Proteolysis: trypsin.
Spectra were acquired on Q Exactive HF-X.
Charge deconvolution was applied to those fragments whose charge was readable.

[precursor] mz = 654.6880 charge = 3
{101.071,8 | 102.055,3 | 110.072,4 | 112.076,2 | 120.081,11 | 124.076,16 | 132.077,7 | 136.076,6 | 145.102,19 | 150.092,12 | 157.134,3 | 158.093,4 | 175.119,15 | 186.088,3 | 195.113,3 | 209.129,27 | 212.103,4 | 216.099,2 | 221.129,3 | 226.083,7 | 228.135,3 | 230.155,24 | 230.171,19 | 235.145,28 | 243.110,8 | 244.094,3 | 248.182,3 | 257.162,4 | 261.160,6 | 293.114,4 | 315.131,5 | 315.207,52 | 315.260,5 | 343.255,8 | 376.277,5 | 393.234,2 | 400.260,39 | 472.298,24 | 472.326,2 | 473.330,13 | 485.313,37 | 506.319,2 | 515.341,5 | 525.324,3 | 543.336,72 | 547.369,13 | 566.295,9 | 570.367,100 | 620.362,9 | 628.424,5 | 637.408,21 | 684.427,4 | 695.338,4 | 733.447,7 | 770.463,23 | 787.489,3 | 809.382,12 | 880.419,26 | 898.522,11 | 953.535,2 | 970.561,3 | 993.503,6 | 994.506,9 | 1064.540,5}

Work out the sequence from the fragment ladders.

Given a precursor m/z of 654.6880 and a charge of 3+, the neutral mass equals 1961.042 Da.

y ions, from the C-terminus, starting at water plus a proton (19.018):
y1 175.119: +156.101 = R
y 566.295: +391.176 = an unresolved gap
y 695.338: +129.043 = E
y 809.382: +114.044 = N
y 880.419: +71.037 = A
y 993.503: +113.084 = L/I
y 1064.540: +71.037 = A
Taking the last y ion from MH+ leaves 897.51 = an unresolved gap

b series, read from the N-terminus, starting from a proton (1.007):
b1 343.255: +342.248 = L/I with the terminal +229.16
b2 472.298: +129.043 = E
b3 543.336: +71.038 = A
b5 770.463: +227.127 = a gap, perhaps A + R, or L/I + N, or Q + V
b6 898.522: +128.059 = Q

Together the steps give (+229.16)-LEA[227.127 Da]QALANE[391.176 Da]R, with each open stretch written as its mass. L stands for leucine or isoleucine, which have the same mass.

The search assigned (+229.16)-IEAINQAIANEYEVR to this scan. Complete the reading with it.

227.127 = IN (calculated 227.127)
391.176 = YEV (calculated 391.174)
Calculated mass 1961.042 Da; observed 1961.042 Da.

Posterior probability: 0.99
Identified fragments:
* 101.071 = imm. Q
* 102.055 = imm. E
* 136.076 = imm. Y
* 158.093 = y1-NH3
* 175.119 = y1
* 230.171 = cleaved tag
* 257.162 = y2-NH3
* 315.131 = internal-ANE
* 315.260 = a1
* 343.255 = b1
* 472.298 = b2
* 515.341 = a3
* 525.324 = b3-H2O
* 543.336 = b3
* 566.295 = y4
* 695.338 = y5
* 770.463 = b5
* 809.382 = y6
* 880.419 = y7
* 898.522 = b6
* 993.503 = y8
* 1064.540 = y9